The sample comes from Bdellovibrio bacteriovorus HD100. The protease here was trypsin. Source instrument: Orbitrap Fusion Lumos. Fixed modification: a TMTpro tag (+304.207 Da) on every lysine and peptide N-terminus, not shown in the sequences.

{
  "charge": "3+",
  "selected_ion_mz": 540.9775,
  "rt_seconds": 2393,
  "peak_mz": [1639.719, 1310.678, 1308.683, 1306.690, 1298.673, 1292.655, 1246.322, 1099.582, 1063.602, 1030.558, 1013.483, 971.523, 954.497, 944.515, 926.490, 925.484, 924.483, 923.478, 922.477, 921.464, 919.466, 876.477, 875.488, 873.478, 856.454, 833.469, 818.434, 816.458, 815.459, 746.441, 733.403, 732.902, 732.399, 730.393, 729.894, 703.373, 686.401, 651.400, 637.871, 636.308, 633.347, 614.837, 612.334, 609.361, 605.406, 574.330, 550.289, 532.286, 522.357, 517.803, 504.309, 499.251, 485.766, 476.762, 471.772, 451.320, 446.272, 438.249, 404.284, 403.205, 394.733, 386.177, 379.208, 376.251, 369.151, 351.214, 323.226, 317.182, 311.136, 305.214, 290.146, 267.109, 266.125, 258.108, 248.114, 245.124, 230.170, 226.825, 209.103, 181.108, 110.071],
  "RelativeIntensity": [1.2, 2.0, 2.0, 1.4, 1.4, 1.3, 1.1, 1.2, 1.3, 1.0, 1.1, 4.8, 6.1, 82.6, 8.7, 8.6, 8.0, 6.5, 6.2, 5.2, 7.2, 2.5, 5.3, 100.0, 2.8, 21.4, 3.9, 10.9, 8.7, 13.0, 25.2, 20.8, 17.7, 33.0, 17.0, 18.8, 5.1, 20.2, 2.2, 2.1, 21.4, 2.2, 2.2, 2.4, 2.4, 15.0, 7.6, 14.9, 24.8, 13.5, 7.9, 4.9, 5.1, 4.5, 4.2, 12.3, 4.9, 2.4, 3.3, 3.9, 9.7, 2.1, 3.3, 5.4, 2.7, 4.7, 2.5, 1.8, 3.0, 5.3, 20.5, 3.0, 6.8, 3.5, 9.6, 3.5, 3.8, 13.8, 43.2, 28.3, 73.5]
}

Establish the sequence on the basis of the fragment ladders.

Taking the precursor at m/z 540.9775 with its charge of 3+, we get a neutral mass of 1619.911 Da.

For the y series, read from the C-terminus and start from water plus a proton (19.018):
y1 451.320: +432.302 = K(+304.21)
y2 522.357: +71.037 = A
y3 651.400: +129.043 = E
y5 875.488: +224.088 = maybe H + S; order not shown
How far from the last y ion to MH+? 745.43 = unidentified residues

In the b series, reading runs from the N-terminus and begins at a proton (1.007):
b1 376.251: +375.244 = A with the terminal +304.21
b2 504.309: +128.058 = Q
b3 633.347: +129.038 = E
b4 746.441: +113.094 = L/I
b5 833.469: +87.028 = S

Joining the ladders at b 833.469 and y 651.400: 137.06 = H

The matching sequence is AQELSHEAK, which has a calculated mass of 1619.913 Da. The ladders do not distinguish L from I.

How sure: 99%
Labelled peaks:
- 110.071: H immonium
- 305.214: tag ion
- 376.251: b1
- 394.733: y4^2
- 438.249: y5^2
- 451.320: y1
- 476.762: b6-H2O^2
- 485.766: b6^2
- 504.309: b2
- 522.357: y2
- 550.289: b7^2
- 633.347: b3
- 651.400: y3
- 746.441: b4
- 815.459: b5-H2O
- 833.469: b5
- 875.488: y5